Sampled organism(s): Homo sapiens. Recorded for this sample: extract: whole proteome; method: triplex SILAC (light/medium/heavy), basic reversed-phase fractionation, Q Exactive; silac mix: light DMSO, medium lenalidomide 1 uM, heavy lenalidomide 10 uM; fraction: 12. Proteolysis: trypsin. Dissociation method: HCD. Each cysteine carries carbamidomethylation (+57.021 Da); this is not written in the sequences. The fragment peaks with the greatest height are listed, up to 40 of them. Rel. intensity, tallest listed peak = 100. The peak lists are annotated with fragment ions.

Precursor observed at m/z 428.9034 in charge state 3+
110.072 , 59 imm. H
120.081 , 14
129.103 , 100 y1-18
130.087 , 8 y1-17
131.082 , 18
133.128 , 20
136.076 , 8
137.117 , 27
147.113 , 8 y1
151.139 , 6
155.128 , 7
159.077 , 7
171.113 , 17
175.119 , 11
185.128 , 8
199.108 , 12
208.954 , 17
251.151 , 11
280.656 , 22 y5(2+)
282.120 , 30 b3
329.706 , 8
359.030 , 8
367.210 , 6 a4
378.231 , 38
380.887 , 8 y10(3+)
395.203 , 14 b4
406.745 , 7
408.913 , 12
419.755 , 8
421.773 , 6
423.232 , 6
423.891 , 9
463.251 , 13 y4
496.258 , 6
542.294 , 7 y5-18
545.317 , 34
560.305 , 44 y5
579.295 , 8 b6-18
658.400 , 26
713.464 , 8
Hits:
#1 SGHLTTKPTQSK - very high, 99%
Mods: none; Formula: C54H93N17O19; Cleavages seen: 6 of 11; Protein: Kinesin-like protein KIF14 (KIF14, Q15058); Location: 232-243; Organism: Homo sapiens; Observed mass: 1283.688 Da; Residues the ladder does not order: S1-G2, T5-K7, T9-S11